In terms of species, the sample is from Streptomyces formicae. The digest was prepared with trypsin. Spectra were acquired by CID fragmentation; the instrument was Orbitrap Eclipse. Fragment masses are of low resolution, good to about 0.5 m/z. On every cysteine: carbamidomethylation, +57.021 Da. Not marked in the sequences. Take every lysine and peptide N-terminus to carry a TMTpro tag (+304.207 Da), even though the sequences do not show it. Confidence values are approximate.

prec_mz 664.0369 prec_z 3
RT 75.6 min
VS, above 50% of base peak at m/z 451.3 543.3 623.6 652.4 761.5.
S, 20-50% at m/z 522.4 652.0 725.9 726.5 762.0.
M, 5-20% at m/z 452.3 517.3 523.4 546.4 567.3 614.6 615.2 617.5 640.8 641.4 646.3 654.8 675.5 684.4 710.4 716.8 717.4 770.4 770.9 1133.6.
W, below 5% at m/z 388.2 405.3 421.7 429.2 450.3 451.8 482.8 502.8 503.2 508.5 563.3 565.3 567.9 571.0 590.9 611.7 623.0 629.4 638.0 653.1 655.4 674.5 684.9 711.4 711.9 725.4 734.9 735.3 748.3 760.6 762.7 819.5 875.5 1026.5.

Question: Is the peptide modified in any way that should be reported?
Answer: The answer is no.

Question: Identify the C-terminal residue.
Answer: Lysine, symbol K.

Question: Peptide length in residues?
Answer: Number of residues: 13.

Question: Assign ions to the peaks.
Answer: y_1 (451.3), y_2 (522.4), y_3 (623.6), y_4 (710.4), b_3 (546.4), b_5 (760.6), b_6 (875.5), b_7 2+ (502.8), b_8 (1133.6), b_8 2+ (567.3), b_9 2+ (640.8), b_10 2+ (684.4), b_11 2+ (734.9), b_12 2+ (770.4), b_10-H2O 2+ (675.5), b_11-H2O 2+ (725.9), b_12-H2O 2+ (761.5), a_2 (405.3), y_2 isotope (523.4), y_4 isotope (711.4)

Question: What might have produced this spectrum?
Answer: AGILTDEEFSTAK [very high, 99%]